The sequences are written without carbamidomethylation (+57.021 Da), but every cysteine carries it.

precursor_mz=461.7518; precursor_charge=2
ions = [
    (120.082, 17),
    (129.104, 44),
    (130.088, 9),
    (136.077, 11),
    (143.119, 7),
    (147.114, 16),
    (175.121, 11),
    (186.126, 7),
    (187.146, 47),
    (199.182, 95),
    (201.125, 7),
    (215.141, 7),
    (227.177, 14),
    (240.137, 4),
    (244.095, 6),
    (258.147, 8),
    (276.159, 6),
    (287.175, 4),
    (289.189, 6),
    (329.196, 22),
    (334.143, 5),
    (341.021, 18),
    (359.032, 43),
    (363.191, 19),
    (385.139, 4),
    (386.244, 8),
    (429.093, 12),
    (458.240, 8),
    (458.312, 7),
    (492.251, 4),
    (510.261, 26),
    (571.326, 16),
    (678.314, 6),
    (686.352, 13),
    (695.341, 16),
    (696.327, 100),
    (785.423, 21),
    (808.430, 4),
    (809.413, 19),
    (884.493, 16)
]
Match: LLGQ(+0.98)FSEK, probability 99%
Precursor error: +9.0 ppm | Share of listed intensity explained: 54% | Order not shown by the fragments: G3-Q4
Fragment matches: 696.327 is y(6) | 199.182 is a(2) | 129.104 is y(1)-H2O | 510.261 is y(4) | 363.191 is y(3) | 809.413 is y(7) | 120.082 is imm. F | 147.114 is y(1) | 227.177 is b(2) | 130.088 is y(1)-NH3 | 258.147 is y(2)-H2O | 276.159 is y(2) | 678.314 is y(6)-H2O | 334.143 is internal GQ(+0.98)F | 492.251 is y(4)-H2O

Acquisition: This sample is of Homo sapiens origin. Digestion enzyme: trypsin. The data were collected using HCD fragmentation.